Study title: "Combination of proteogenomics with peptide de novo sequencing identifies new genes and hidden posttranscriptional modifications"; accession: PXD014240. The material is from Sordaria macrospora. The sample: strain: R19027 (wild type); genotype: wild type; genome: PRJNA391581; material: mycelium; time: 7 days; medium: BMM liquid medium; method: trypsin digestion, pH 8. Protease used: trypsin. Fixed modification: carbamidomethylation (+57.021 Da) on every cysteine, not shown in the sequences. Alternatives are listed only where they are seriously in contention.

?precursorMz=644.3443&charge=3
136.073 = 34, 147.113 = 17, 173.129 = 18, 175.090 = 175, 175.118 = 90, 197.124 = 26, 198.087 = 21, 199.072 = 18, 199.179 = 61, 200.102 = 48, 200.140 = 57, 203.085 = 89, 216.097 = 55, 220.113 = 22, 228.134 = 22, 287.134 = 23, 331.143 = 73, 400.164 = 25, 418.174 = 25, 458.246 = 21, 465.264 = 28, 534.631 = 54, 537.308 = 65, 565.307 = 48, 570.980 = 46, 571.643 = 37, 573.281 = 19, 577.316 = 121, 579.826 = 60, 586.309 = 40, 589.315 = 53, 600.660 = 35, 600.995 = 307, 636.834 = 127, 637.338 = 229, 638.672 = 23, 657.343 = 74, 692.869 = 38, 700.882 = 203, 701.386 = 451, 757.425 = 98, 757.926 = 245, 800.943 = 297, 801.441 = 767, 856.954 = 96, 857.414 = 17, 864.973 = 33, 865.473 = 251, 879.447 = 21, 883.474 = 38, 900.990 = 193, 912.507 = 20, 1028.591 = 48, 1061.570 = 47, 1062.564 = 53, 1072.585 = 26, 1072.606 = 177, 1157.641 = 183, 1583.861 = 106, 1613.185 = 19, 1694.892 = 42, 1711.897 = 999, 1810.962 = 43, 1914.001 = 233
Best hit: MAQSLKDEVAALAQSGRR (prob. 99%)
Mods: none
Theoretical neutral mass: 1930.0054 Da
Precursor mass error: +2.9 ppm
Intensity explained: 40%
Bond coverage: 10 of 17
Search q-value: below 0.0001
Source protein: Structural maintenance of chromosomes protein (SMACR_04013, A0A8S8ZMK8)
Location: 710-727
Explained peaks: 175.118 is y1, 465.264 is y9²⁺, 1028.591 is y10, 1157.641 is y11, 636.834 is y12²⁺, 700.882 is y13²⁺, 757.425 is y14²⁺, 800.943 is y15²⁺, 864.973 is y16²⁺, 600.660 is y17³⁺, 203.085 is b2, 331.143 is b3, 418.174 is b4, 458.246 is y4-NH3, 586.309 is y5-NH3, 657.343 is y6-NH3, 912.507 is y9-NH3, 1583.861 is y15-NH3, 1711.897 is y16-NH3, 400.164 is b4-H2O, 175.090 is a2, 638.672 is precursor-NH3³⁺, 287.134 is internal-AQS